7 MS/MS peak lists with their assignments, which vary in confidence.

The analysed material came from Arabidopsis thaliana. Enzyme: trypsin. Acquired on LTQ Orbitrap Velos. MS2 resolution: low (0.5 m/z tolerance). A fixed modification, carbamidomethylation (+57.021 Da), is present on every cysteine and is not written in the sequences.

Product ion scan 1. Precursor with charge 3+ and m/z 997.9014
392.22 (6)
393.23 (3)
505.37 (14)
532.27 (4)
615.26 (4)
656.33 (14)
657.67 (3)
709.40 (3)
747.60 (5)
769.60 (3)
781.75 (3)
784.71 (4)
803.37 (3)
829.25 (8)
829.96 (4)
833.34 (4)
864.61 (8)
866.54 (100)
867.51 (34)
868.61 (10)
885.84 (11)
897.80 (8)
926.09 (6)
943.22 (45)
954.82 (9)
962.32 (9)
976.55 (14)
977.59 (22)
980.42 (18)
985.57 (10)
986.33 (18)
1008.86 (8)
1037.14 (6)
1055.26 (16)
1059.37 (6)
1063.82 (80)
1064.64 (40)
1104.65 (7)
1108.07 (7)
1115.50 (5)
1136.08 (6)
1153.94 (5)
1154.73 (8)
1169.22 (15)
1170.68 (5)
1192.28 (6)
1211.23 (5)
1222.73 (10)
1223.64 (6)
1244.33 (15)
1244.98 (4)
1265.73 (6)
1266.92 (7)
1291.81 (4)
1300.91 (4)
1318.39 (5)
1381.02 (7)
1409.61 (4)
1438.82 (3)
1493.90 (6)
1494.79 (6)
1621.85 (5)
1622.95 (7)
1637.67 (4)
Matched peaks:
y8: 866.54
b18(2+): 1063.82
b16(2+) or y25(3+): 943.22
y8 13C: 867.51
y9-NH3: 977.59
y22(2+): 1244.33
y6: 656.33
b4: 505.37
y9-H2O or y18-H2O(2+): 976.55
b15(2+): 885.84
y11: 1222.73
y18(2+): 985.57
b14(2+): 829.25
b22(2+): 1266.92
b3: 392.22
y11 13C: 1223.64
y23(2+): 1300.91
y7: 769.60
Proposed peptides:
#1 (+27.99)-HLILPEKYPPPTELLDLQPLPVTALR (prob. 40%)

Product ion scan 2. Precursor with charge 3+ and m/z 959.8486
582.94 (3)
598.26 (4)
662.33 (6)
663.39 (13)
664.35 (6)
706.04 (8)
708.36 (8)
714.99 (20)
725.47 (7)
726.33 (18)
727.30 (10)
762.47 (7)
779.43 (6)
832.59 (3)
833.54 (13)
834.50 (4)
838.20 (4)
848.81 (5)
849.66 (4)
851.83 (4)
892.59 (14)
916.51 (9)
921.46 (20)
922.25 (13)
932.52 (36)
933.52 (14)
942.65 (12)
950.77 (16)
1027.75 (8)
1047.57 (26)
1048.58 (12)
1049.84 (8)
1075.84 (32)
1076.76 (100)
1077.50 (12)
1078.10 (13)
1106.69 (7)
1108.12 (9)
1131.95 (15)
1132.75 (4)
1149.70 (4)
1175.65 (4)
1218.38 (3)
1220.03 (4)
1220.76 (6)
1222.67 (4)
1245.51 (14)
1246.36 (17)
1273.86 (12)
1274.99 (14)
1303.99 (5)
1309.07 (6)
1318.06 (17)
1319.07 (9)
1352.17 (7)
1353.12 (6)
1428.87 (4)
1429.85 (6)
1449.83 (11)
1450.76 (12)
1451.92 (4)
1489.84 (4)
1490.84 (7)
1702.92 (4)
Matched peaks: -
Proposed peptides: unassigned

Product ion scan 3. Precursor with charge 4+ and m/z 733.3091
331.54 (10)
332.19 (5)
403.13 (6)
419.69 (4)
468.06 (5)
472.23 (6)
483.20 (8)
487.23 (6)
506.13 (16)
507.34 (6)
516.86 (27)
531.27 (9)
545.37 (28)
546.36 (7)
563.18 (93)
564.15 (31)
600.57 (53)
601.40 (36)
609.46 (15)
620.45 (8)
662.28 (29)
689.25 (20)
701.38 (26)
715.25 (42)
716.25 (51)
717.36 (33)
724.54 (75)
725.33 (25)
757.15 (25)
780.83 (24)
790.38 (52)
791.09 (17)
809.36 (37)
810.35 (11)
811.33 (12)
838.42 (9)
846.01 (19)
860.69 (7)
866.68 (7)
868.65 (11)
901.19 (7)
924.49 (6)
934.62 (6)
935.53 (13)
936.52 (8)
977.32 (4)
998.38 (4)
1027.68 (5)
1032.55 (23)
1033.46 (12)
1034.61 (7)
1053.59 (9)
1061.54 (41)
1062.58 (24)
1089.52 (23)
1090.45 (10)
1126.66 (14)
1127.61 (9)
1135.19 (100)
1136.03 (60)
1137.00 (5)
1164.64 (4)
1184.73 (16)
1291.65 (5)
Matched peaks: -
Proposed peptides: none found

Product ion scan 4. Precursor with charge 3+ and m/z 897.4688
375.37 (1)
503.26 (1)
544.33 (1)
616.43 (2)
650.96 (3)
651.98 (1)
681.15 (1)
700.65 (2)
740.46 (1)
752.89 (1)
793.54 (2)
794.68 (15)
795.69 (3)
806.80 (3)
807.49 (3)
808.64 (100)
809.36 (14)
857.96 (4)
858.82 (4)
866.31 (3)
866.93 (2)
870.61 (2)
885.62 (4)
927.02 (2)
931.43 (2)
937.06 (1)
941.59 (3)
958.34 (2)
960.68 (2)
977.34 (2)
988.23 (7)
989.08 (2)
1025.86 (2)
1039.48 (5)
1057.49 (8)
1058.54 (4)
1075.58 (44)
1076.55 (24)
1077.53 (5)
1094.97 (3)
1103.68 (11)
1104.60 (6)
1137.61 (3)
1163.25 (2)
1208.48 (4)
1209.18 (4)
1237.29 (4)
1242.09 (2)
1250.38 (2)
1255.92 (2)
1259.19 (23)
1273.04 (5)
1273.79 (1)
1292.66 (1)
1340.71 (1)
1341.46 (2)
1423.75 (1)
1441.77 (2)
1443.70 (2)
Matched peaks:
y14(2+): 808.64
b10: 1075.58
b10 13C: 1076.55
b10-H2O: 1057.49
y17(2+): 988.23
b10-H2O 13C: 1058.54
y8-H2O: 941.59
y5: 616.43
Proposed peptides:
#1 LDDGTTLFLVPPSDFLT(+27.99)DVLQVTR (prob. 25%)
#2 LDDGTTLFLVPPS(+27.99)DFLTDVLQVTR (prob. 10%)
These differ only in where the modification sits.

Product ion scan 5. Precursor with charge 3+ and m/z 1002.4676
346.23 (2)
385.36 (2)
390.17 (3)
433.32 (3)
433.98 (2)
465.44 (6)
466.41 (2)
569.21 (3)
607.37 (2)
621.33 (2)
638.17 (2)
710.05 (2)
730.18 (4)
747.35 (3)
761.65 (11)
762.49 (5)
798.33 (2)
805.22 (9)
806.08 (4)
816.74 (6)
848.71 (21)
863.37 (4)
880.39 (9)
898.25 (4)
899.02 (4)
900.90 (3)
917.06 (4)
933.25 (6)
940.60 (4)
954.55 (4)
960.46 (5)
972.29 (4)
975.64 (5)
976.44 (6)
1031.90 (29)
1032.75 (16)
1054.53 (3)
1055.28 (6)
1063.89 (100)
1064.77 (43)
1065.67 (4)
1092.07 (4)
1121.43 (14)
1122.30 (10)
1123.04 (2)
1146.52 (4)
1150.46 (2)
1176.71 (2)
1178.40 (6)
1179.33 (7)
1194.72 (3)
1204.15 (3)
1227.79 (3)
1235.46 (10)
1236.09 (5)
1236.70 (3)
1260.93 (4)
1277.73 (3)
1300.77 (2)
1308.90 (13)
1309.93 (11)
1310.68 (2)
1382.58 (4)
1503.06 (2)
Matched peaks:
y20(2+): 1063.89
y16(2+): 848.71
y21(2+): 1121.43
y24(2+): 1308.90
y14(2+): 761.65
y23(2+): 1235.46
y15(2+): 805.22
b7: 880.39
y8(2+): 465.44
y17(2+): 898.25
b7-NH3: 863.37
b3: 390.17
b6-H2O: 747.35
b11: 1310.68
Proposed peptides:
#1 (+42.01)-TDMFNNDPSFVSSPHSTGIPGSM(+15.99)RPLR (prob. 30%)

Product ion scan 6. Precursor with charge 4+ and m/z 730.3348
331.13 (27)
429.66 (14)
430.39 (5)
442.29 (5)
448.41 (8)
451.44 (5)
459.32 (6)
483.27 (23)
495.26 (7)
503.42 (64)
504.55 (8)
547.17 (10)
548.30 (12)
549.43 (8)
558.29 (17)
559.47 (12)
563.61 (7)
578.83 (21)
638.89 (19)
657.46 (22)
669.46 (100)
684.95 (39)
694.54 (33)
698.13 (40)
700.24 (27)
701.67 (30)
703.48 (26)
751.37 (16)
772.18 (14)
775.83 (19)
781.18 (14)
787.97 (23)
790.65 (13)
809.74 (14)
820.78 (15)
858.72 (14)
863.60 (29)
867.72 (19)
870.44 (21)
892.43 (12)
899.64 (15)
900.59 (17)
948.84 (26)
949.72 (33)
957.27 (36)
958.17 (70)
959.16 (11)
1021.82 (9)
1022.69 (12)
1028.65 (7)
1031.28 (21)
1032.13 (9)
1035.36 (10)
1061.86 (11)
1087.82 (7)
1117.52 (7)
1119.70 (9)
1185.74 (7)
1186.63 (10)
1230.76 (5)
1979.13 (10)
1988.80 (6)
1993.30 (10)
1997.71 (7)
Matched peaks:
b6: 669.46
y9(2+): 503.42
b16(2+): 957.27
b12-H2O(2+) or b12-NH3(2+): 701.67
b22(3+): 863.60
y3: 331.13
b20(3+): 787.97
b17(2+): 1031.28
y15(3+): 578.83
b16(3+): 638.89
y15(2+): 867.72
y5: 558.29
b21(3+): 820.78
b15(2+): 899.64
y8(2+): 429.66
y18(2+): 1061.86
b17-H2O(2+): 1021.82
y4: 459.32
b21(2+): 1230.76
y4-NH3: 442.29
Proposed peptides:
#1 N(+0.98)GNMNHKPQYPHSYEDFKGDVQPSK (prob. 70%)
#2 NGNMN(+0.98)HKPQYPHSYEDFKGDVQPSK (prob. 10%)
#3 NGN(+0.98)MNHKPQYPHSYEDFKGDVQPSK (prob. 10%)
These differ only in where the modification sits.

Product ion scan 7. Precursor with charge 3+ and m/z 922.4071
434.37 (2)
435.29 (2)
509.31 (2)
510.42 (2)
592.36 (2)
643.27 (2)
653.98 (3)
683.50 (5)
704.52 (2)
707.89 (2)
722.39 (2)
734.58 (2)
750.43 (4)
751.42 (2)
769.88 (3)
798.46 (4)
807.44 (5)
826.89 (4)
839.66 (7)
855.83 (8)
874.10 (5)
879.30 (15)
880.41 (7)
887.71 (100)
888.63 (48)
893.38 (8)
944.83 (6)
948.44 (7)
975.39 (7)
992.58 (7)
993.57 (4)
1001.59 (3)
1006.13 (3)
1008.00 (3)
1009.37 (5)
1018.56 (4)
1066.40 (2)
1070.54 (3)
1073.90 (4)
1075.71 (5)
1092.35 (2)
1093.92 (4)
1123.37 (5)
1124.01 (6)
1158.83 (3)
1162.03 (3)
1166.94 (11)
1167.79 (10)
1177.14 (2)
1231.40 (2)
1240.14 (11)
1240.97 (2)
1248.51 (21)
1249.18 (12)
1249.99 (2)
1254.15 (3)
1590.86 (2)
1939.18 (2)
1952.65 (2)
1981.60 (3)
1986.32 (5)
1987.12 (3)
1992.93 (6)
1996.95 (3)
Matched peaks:
y15(2+) or b15(2+): 887.71
y21(2+): 1248.51
b7: 879.30
y20(2+): 1166.94
b8: 992.58
b7 13C: 880.41
b8-NH3: 975.39
b6: 750.43
b8 13C: 993.57
y9: 1092.35
b6 13C: 751.42
Proposed peptides:
#1 (+26.02)-IMYSNDELPPEQDDTSFYSGM(+15.99)KR (prob. 35%)